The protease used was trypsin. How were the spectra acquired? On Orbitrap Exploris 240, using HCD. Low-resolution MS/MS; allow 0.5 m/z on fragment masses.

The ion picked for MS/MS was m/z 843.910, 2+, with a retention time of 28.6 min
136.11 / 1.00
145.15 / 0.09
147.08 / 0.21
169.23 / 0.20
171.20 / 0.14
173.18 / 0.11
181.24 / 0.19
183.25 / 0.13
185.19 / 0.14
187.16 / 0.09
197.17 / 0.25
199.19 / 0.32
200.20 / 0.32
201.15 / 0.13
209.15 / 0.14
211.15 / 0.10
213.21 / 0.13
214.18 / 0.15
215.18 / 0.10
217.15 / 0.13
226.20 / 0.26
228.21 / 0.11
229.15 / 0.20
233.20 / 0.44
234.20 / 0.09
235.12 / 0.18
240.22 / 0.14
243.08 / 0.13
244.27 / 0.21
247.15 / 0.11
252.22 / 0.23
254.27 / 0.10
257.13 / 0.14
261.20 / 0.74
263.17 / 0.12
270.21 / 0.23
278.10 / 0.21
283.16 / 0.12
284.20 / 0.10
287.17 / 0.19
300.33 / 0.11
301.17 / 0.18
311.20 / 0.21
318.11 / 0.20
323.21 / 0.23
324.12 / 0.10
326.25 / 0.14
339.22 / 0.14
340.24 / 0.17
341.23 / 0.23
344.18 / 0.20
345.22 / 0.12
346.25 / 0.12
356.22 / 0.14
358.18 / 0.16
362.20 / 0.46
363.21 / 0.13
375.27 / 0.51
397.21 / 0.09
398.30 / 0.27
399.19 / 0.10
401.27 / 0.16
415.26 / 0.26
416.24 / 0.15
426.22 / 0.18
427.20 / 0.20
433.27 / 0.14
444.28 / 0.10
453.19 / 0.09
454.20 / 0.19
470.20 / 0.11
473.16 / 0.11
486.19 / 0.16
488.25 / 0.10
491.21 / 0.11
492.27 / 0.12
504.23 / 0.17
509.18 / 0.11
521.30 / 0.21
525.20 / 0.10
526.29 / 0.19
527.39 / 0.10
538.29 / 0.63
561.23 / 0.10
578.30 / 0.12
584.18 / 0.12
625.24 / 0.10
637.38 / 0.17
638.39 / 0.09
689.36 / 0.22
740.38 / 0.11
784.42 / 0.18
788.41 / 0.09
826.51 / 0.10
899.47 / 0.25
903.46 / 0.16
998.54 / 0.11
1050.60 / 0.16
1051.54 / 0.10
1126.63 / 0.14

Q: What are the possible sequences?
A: YPTAQQVDFVYNNK
Posterior probability: 98%

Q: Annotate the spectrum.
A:
| m/z | ion |
|---|---|
| 261.20 | y2 or b2 |
| 538.29 | y4 |
| 375.27 | y3 |
| 362.20 | b3 |
| 233.20 | a2 |
| 415.26 | b4-H2O |
| 899.47 | y7 |
| 689.36 | b6 |
| 521.30 | y4-NH3 |
| 147.08 | y1 |
| 344.18 | b3-H2O |
| 784.42 | y6 |
| 637.38 | y5 |
| 358.18 | y3-NH3 |
| 1050.60 | b9 |
| 903.46 | b8 |
| 1126.63 | y9 |
| 433.27 | b4 |
| 363.21 | b3 isotope |
| 998.54 | y8 |
| 561.23 | b5 |
| 1051.54 | b9 isotope |
| 788.41 | b7 |